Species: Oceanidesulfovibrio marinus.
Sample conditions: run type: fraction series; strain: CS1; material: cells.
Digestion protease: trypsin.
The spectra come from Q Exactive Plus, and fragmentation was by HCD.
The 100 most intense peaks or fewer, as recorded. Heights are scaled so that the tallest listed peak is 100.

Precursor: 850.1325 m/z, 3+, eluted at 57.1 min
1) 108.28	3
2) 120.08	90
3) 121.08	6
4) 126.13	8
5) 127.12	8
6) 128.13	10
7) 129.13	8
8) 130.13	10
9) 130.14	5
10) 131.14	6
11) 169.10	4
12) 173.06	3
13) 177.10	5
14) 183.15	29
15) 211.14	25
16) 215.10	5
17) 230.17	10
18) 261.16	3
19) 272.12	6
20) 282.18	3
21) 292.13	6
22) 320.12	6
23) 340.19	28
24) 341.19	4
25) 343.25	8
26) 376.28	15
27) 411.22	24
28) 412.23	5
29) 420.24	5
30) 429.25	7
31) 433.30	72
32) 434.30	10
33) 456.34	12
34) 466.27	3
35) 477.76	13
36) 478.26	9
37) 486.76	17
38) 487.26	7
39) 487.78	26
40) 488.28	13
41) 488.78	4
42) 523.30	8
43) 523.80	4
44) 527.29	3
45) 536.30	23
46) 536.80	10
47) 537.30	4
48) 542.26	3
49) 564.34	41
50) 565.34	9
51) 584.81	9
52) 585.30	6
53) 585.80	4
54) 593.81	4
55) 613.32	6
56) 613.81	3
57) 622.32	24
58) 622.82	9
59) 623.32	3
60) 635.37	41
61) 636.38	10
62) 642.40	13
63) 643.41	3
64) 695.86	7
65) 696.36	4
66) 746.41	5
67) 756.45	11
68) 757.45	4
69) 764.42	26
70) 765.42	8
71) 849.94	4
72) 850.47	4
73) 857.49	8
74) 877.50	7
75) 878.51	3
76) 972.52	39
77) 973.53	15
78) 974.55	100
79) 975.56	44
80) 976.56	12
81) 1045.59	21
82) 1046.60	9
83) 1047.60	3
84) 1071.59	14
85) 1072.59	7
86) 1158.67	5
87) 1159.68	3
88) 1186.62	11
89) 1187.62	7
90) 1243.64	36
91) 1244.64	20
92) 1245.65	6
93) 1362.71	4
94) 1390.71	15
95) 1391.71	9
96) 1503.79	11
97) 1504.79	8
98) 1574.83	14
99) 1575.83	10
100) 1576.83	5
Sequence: [+229.1629]-LLGENTDVDGFLAPLEAMGK[+229.1629]
Est. probability: 99%
Other possibilities: -
Molecular formula: C108[13C]8H188N24[15N]2O35S; Bonds covered: 18 of 19; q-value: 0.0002; Measured neutral mass: 2547.376 Da; Residues the ladder does not order: G3-E4
Fragment ions: immonium F 120.08, immonium F M+1 121.08, tag reporter 126.13, tag reporter 127.12, tag reporter 128.13, tag reporter 129.13, tag reporter 130.13, tag reporter 130.14, tag reporter 131.14, internal AP 169.10, internal DG 173.06, internal PL-CO 183.15, internal PL 211.14, internal DV 215.10, intact tag 230.17, internal FL 261.16, internal VDG 272.12, internal LAP 282.18, internal DGF 320.12, internal PLE 340.19, internal PLE M+1 341.19, b1 343.25, y1 376.28, internal APLE 411.22, internal APLE M+1 412.23, internal FLAP 429.25, y2 433.30, y2 M+1 434.30, b2 456.34, y7²⁺ 487.78, y7²⁺ M+1 488.28, y7²⁺ M+2 488.78, y8²⁺ 523.30, y8²⁺ M+1 523.80, internal PLEAM 542.26, y3 564.34, y3 M+1 565.34, y4 635.37, y4 M+1 636.38, b4 642.40, b4 M+1 643.41, y5-H2O 746.41, b5 756.45, b5 M+1 757.45, y5 764.42, y5 M+1 765.42, b6 857.49, y6 877.50, y6 M+1 878.51, b7 972.52, b7 M+1 973.53, y7 974.55, y7 M+1 975.56, y7 M+2 976.56, y8 1045.59, y8 M+1 1046.60, y8 M+2 1047.60, b8 1071.59, b8 M+1 1072.59, y9 1158.67, y9 M+1 1159.68, b9 1186.62, b9 M+1 1187.62, b10 1243.64, b10 M+1 1244.64, b10 M+2 1245.65, a11 1362.71, b11 1390.71, b11 M+1 1391.71, b12 1503.79, b12 M+1 1504.79, b13 1574.83, b13 M+1 1575.83, b13 M+2 1576.83